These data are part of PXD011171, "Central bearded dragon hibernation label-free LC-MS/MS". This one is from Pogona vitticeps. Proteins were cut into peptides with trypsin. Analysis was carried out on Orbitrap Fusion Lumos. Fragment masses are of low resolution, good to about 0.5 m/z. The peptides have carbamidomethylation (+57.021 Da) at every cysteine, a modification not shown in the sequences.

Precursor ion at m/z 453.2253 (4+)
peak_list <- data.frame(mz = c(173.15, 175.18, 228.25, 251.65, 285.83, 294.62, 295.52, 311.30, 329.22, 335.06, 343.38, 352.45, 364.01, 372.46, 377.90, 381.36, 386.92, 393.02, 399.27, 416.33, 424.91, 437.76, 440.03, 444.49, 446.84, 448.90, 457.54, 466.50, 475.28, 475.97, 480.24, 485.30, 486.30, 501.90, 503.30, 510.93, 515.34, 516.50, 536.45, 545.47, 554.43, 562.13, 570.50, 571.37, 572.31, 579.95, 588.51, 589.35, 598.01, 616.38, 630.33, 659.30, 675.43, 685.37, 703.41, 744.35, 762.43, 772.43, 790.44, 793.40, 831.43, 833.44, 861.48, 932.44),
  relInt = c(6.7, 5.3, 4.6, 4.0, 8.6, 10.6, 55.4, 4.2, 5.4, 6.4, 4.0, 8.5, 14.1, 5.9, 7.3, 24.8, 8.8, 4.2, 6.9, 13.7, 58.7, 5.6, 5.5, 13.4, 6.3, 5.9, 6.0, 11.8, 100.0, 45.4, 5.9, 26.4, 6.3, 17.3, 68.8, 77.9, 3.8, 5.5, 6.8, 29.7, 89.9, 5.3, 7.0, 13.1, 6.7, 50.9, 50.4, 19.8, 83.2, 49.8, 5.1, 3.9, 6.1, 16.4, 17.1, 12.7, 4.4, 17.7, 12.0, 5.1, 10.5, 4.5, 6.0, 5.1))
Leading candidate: SRTASLSSATSGDGNRSR
Est. probability: 99%
Mods: none
Elemental formula: C68H120N28O30
Backbone bonds with an ion: 11 of 17
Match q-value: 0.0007
Source protein: Protein NDRG2 (NDRG2, A0A6J0UQN3)
Location: 343-360
Species: Pogona vitticeps
Precursor neutral mass: 1808.872 Da
Order taken from the database: S1-T3, G12-D13, G14-S17
Ions assigned:
y1	175.18
y5	589.35
y7^2+	381.36
y8^2+	424.91
y9^2+	475.28
y10^2+	510.93
y11^2+	554.43
y12^2+	598.01
b3^2+	173.15
b4	416.33
b5	503.30
b6	616.38
b7	703.41
b7^2+	352.45
b8	790.44
b9	861.48
y4-NH3	515.34
y5-H2O	571.37
y7-NH3	744.35
y8-NH3	831.43
y9-NH3	932.44
y9-H2O^2+	466.50
y10-H2O^2+	501.90
b5-H2O	485.30
b7-H2O	685.37
b8-H2O	772.43
a7	675.43
a8	762.43
y11-H2O^2+ or b12-NH3^2+	545.47